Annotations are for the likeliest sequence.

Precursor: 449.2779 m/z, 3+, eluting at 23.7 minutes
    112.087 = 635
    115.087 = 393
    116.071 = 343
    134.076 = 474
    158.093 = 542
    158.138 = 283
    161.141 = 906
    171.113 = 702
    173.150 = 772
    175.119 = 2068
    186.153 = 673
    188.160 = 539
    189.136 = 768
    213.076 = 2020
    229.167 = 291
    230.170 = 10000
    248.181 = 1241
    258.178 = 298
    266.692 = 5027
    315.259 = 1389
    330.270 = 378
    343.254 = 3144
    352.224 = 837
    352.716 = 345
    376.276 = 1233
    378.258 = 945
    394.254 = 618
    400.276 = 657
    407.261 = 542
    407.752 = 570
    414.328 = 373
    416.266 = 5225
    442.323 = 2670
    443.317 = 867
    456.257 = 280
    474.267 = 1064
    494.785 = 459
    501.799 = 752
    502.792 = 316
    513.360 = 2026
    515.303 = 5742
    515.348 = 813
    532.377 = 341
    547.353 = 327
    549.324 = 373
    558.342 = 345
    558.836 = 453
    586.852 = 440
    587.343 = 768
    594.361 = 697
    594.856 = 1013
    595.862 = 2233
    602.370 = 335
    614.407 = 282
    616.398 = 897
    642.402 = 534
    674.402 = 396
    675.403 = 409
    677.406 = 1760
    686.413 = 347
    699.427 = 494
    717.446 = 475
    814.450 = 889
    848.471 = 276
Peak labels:
- y1 +K(tmt), 376.276
- y2 +R, 532.377
- y2++, 266.692
- y5++ +PTT, 416.266
- b1 +(tmt)-L, 343.254
- b2 +G, 400.276
- b3 +D, 515.303
- b6 +PTT, 814.450
- y2-NH3, 515.348
- y2-NH3++, 258.178
- y3-NH3, 616.398
- y4-NH3, 717.446
- y5-H2O++, 407.261
- y5-NH3++, 407.752
- a1, 315.259
- int PTTR, 456.257
- imm. R-NH3, 112.087
- intact tag, 230.170
Peptide call: (tmt)-LGDPTTRK(tmt) - very strong, 99%
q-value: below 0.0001; Source protein: Photosystem II CP47 reaction center protein (psbB, P31094); Position in protein: 498-505; Protein's organism: Synechococcus elongatus; Order not shown by the fragments: P4-T6

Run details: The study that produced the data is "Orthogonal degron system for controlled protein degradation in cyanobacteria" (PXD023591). Sample: Synechococcus elongatus PCC 7942 = FACHB-805. Sample conditions: strain: PCC 7942; method: TMT labelling, nanoLC-MS/MS Q Exactive HF-X, HCD DDA; mixed conditions: uninduced, 2 h induced, 4 h induced degron system (3 replicates each). Proteins were subjected to digestion with trypsin.